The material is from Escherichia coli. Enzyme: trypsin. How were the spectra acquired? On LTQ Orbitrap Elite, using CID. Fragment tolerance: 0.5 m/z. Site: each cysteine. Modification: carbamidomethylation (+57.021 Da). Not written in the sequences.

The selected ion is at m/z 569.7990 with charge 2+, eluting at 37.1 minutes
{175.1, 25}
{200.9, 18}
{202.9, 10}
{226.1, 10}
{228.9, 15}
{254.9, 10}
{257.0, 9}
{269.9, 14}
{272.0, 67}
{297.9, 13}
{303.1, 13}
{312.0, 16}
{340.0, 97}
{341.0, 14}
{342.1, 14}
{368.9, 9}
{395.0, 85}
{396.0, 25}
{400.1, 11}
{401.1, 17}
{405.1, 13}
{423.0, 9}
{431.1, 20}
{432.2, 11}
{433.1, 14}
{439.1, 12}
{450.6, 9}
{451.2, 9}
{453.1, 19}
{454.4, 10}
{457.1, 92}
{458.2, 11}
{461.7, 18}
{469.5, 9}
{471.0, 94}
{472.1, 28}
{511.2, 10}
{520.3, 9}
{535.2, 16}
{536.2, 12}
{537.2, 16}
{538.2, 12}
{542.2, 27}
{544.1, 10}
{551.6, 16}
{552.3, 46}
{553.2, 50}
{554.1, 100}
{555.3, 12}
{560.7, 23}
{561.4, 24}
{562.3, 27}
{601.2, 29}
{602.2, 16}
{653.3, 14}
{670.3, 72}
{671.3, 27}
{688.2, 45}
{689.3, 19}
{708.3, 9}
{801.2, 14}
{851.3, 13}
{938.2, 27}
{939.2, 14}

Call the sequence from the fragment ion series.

At charge 2+, a precursor m/z of 569.7990 gives a neutral mass of 1137.583 Da.

The y ladder begins at 19.018 (water plus a proton) and is read from the C-terminus:
y1 175.1: +156.1 = R
y2 303.1: +128.0 = K/Q
y3 431.1: +128.0 = K/Q
y4 544.1: +113.0 = L/I
y5 601.2: +57.1 = G
y6 688.2: +87.0 = S
y7 851.3: +163.1 = Y
y8 938.2: +86.9 = S
Last y ion to MH+: 200.4 = perhaps A + E, or L/I + S, or T + V (order unknown)

b fragments, read from the N-terminus, starting with one proton (1.007):
b2 200.9: +199.9 = perhaps A + E, or L/I + S, or T + V (order unknown)
b4 451.2: +250.3 = perhaps H + L/I, or S + Y (order unknown)
b? 708.3: +257.1 = perhaps A + W, or C(+57.02) + P, or E + K/Q, or R + T (order unknown)
Final b -> MH+ less water: 412.3 = residues not identified by this step

These singly charged ions give only part of the sequence: [199.9]SYSGL(K/Q)(K/Q)R. Any L could be I.

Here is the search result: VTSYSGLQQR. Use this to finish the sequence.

Gap 199.9 -> VT (200.116)
The whole peptide comes to 1137.578 Da, against 1137.583 measured.

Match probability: 99%
Ions assigned: 688.2 (y6), 601.2 (y5), 938.2 (y8), 175.1 (y1), 560.7 (precursor-H2O++), 431.1 (y3), 689.3 (y6 isotope), 200.9 (b2), 939.2 (y8 isotope), 433.1 (b4-H2O), 269.9 (b3-H2O), 851.3 (y7), 303.1 (y2), 544.1 (y4), 520.3 (y9++ or b5-H2O), 708.3 (b7), 451.2 (b4)